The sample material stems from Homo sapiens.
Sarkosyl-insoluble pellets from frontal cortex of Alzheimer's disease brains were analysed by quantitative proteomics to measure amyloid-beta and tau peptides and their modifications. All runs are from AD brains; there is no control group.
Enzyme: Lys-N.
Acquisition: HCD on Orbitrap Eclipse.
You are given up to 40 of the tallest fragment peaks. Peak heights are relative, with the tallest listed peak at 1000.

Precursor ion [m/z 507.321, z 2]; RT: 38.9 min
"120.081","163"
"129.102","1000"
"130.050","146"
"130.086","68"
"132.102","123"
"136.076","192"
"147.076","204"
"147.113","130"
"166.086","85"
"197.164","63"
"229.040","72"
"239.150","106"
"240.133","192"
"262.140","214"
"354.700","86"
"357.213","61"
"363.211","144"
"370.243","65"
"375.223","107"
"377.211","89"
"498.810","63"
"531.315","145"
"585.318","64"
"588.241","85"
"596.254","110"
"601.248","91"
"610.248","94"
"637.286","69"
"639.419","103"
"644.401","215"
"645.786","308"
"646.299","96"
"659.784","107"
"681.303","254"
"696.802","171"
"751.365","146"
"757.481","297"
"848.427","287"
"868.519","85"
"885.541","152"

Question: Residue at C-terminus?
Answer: Lysine (K)

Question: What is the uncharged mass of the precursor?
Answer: In daltons, 1012.627, from (m/z − 1.00728) × 2.

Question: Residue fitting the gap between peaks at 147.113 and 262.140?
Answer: Difference 115.027, in line with aspartate (D) (residue mass 115.027).

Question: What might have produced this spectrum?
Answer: KQILGVIDK [0.99]

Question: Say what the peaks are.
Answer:
| m/z | ion |
|---|---|
| 147.113 | y1+ +K |
| 262.140 | y2+ +D |
| 375.223 | y3+ +I |
| 531.315 | y5+ +GV |
| 644.401 | y6+ +L |
| 757.481 | y7+ +I |
| 885.541 | y8+ +Q |
| 370.243 | b3+ +KQI |
| 639.419 | b6+ +LGV |
| 129.102 | y1-H2O+ |
| 130.086 | y1-NH3+ |
| 357.213 | y3-H2O+ |
| 868.519 | y8-NH3+ |
| 239.150 | b2-H2O+ |
| 240.133 | b2-NH3+ |
| 498.810 | prec-NH3++ |

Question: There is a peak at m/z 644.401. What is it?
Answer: That peak, m/z 644.401, is y6+: the last 6 residues (LGVIDK), charge 1+.

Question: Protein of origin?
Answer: Caprin-1 (CAPRIN1, Q14444), residues 55 to 63.